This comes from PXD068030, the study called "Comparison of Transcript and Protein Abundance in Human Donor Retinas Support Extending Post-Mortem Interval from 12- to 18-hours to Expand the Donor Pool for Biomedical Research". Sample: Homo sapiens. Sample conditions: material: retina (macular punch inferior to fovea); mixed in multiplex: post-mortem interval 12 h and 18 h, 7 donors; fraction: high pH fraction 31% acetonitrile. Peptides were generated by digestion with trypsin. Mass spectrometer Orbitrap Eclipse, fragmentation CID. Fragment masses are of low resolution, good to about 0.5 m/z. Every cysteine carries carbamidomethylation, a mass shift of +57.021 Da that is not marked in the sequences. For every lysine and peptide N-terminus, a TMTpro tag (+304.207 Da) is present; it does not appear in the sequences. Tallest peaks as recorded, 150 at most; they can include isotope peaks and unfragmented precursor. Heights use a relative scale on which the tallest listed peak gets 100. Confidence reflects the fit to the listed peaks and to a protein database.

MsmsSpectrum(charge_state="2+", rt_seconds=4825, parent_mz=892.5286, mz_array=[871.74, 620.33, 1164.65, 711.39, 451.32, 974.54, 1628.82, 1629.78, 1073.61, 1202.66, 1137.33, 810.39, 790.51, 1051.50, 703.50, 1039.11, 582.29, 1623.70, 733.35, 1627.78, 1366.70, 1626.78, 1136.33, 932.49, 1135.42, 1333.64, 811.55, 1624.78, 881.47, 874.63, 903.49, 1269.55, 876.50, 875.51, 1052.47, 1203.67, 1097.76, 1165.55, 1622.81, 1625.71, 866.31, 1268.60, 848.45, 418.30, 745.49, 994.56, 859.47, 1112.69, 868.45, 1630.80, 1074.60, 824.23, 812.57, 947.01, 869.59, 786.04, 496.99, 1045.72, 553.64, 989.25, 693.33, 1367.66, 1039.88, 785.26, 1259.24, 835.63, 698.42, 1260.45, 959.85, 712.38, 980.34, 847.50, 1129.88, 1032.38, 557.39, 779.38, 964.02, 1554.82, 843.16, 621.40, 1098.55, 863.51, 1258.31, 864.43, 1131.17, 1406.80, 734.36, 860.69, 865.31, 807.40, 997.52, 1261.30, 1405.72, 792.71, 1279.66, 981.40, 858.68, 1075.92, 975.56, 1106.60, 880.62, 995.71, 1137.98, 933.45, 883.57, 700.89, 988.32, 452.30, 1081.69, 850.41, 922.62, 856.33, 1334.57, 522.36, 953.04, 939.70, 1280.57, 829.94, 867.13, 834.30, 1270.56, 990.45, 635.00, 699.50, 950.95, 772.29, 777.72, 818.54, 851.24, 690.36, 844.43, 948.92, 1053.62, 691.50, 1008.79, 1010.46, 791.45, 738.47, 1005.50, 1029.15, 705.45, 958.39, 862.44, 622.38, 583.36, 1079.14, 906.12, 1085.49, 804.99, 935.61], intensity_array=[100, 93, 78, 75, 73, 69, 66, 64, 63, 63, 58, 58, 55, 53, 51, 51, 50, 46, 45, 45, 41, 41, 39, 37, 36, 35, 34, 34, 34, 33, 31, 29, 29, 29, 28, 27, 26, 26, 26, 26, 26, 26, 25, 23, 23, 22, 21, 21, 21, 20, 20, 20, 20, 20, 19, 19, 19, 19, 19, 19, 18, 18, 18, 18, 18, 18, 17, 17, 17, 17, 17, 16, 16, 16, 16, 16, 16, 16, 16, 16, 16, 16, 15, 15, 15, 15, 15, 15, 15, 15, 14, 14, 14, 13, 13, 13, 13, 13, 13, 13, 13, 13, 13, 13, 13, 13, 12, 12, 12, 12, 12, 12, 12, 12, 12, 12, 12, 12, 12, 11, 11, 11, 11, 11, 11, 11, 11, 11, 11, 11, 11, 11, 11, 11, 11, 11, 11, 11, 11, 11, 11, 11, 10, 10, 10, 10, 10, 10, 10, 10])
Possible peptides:
  LSDLGLAVEMK - 99%
Elemental formula: C67[13C]14H140N14[15N]4O23S
Share of listed intensity explained: 37%
Bond coverage: 10 of 10
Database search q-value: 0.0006
Source protein: Rhodopsin kinase GRK7 (GRK7, Q8WTQ7)
Organism: Homo sapiens
Fragment ions: 620.33 -> b3, 1164.65 -> y8, 711.39 -> y3, 451.32 -> y1, 974.54 -> b7, 1073.61 -> b8, 1202.66 -> b9, 810.39 -> y4, 790.51 -> b5, 1051.50 -> y7, 582.29 -> y2, 733.35 -> b4, 1366.70 -> y10, 1333.64 -> b10, 811.55 -> y4 isotope, 881.47 -> y5, 903.49 -> b6, 1052.47 -> y7 isotope, 1203.67 -> b9 isotope, 1165.55 -> y8 isotope, 418.30 -> b1, 994.56 -> y6, 1074.60 -> b8 isotope, 693.33 -> y3-H2O, 1367.66 -> y10 isotope, 712.38 -> y3 isotope, 621.40 -> b3 isotope, 734.36 -> b4 isotope, 1279.66 -> y9, 975.56 -> b7 isotope, 995.71 -> y6 isotope, 883.57 -> p-H2O^2, 452.30 -> y1 isotope, 1334.57 -> b10 isotope, 1280.57 -> y9 isotope, 791.45 -> b5 isotope, 583.36 -> y2 isotope